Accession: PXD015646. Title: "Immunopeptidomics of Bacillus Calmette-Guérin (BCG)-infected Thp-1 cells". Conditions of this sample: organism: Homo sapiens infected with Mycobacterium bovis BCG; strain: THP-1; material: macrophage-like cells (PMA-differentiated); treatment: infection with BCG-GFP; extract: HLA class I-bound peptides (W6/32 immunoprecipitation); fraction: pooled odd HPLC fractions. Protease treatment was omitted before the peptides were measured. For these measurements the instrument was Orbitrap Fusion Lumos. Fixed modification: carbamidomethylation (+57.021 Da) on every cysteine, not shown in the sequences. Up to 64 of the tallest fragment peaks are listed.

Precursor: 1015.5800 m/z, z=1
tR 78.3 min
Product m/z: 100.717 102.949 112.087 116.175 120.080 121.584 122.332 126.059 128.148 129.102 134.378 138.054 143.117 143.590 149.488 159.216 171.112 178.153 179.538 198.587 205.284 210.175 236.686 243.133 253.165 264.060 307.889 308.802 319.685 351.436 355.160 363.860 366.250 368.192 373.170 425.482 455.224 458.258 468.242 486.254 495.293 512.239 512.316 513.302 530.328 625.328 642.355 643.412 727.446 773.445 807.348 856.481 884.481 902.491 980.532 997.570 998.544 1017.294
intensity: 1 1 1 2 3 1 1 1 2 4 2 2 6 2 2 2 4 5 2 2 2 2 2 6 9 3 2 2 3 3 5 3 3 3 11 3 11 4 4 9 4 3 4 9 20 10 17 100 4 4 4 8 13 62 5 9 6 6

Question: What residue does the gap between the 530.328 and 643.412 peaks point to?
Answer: Here the gap is 113.084, a match for leucine or isoleucine (L/I) with its residue mass of 113.084.

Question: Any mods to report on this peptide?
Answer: None to report.

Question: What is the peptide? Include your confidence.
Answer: GLSDLRLEL [98%]

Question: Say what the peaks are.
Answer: Imm-R-NH3 112.087 | a2 143.117 | b2 171.112 | y2-H2O 243.133 | b4-H2O 355.160 | b4 373.170 | a5 458.258 | b5-H2O 468.242 | b5 486.254 | y4-H2O 512.316 | y4-NH3 513.302 | y4 530.328 | b6-NH3 625.328 | b6 642.355 | y5 643.412 | a8 856.481 | b8 884.481 | prec-H2O 997.570 | prec-NH3 998.544

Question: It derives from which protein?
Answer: Exocyst complex component 4 (EXOC4, Q96A65, Homo sapiens), residues 173 to 181.

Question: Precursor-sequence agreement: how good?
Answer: The calculated m/z equals 1015.5782; accordingly, the error equals +1.7 ppm.